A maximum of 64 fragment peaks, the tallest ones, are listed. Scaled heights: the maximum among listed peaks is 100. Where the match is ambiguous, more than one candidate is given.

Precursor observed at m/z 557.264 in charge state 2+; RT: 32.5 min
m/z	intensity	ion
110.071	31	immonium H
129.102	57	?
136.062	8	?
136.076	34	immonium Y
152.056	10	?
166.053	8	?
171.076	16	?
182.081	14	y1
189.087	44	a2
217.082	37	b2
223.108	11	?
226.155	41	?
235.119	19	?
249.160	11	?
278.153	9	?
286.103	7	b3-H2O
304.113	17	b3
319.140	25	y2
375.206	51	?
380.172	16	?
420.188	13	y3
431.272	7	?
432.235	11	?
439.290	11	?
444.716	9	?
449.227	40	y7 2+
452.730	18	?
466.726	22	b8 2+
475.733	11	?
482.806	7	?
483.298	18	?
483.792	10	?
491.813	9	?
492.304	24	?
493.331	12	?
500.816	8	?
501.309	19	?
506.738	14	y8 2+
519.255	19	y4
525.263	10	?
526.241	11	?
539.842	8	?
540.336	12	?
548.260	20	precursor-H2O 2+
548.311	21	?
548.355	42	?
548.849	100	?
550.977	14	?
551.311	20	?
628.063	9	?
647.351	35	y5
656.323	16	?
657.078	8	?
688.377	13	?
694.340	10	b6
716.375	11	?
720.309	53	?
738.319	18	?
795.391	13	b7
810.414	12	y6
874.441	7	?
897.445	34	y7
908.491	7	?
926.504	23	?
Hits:
#1 TDSYKVTHY (almost certain)
Modified residues: none
Calculated monoisotopic mass: 1112.5138 Da
Share of listed intensity explained: 35%
Cleavages seen: 8 of 8
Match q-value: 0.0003
Protein: Nicotinamide phosphoribosyltransferase (NAMPT, P43490)
Taxon: Homo sapiens
Precursor neutral mass: 1112.513 Da

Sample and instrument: Species sampled: Homo sapiens. Sample conditions: extract: HLA-I bound peptides (immunoprecipitation). Prep note: protease digestion skipped. MS2 spectra: HCD, acquired on Orbitrap Fusion Lumos.